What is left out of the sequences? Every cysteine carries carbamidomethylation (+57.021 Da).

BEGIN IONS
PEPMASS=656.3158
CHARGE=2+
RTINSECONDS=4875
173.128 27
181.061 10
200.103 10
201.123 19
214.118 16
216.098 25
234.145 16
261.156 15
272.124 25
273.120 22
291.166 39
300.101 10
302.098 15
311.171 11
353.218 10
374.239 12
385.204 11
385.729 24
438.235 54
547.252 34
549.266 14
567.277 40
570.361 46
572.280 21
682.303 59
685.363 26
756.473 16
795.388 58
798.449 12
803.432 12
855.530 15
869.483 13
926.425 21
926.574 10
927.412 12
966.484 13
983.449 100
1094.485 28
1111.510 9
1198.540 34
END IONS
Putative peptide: ISQGMLDEFGSK (0.99)
Precursor error: -0.5 ppm
Share of listed intensity explained: 63%
Backbone bonds with an ion: 10 of 11
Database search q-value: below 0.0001
Measured neutral mass: 1310.617 Da
Residues whose order the peaks leave open: S11-K12
Fragment matches: 983.45 (y9+); 682.30 (y6+); 795.39 (y7+); 438.24 (y4+); 567.28 (y5+); 291.17 (y3+); 1198.54 (y11+); 547.25 (y10-H2O++); 1094.49 (y10-NH3+); 173.13 (a2+); 216.10 (SQ internal); 273.12 (SQG internal); 926.43 (y8+); 201.12 (b2+); 234.15 (y2+); 549.27 (y5-H2O+); 311.17 (b3-H2O+); 1111.51 (y10+)

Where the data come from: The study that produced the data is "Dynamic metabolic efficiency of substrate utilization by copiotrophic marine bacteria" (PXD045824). Species in the dataset: Alteromonas macleodii and Ruegeria pomeroyi DSS-3. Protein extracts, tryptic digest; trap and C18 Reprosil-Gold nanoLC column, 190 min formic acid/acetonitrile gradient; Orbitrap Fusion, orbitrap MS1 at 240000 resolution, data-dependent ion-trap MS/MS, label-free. Sample conditions: strain: DSS-3; material: cells; medium: glucose + acetate. The proteins were cleaved with trypsin. Measurements were performed with Orbitrap Fusion as the instrument.